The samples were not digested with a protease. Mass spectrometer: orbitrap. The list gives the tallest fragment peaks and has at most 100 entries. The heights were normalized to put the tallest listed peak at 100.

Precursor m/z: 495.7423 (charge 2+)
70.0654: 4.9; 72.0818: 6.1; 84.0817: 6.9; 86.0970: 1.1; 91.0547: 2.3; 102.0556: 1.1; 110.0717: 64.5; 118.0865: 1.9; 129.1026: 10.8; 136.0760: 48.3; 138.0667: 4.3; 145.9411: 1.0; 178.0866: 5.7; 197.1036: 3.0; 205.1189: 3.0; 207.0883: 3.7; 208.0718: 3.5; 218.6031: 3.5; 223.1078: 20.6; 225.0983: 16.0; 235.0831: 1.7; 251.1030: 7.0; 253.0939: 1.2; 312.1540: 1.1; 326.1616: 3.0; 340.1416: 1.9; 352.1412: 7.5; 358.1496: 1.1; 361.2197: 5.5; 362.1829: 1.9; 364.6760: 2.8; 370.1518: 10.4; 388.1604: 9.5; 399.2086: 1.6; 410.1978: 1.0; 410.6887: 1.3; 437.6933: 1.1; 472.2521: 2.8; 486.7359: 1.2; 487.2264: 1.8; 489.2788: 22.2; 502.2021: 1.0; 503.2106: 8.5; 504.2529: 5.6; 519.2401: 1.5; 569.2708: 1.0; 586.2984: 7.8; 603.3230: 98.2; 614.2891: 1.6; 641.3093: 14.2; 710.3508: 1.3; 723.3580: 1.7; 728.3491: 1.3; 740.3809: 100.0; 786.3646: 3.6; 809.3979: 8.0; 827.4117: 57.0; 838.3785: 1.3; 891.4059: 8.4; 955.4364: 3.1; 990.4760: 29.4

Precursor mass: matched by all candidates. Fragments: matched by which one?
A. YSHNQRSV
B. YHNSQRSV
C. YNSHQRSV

Answer: A
Matches among the b and y ions: 11 for A, 7 for B and 7 for C.

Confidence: confident, 99%
Annotation: y(1) 118.0865; y(2) 205.1189; y(3) 361.2197; y(4) 489.2788; y(5) 603.3230; y(6) 740.3809; y(7) 827.4117; b(2) 251.1030; b(3) 388.1604; b(4) 502.2021; b(6) 786.3646; y(4)-NH3 472.2521; y(5)-NH3 586.2984; y(6)-NH3 723.3580; y(6)-NH3(2+) 362.1829; y(7)-H2O 809.3979; b(3)-H2O 370.1518; a(2) 223.1078; precursor-H2O(2+) 486.7359; precursor-NH3(2+) 487.2264; precursor 990.4760; int(SH-CO) 197.1036; int(SH-H2O) 207.0883; int(SH) 225.0983; int(NQR) 399.2086; immonium V 72.0818; immonium H 110.0717; immonium Y 136.0760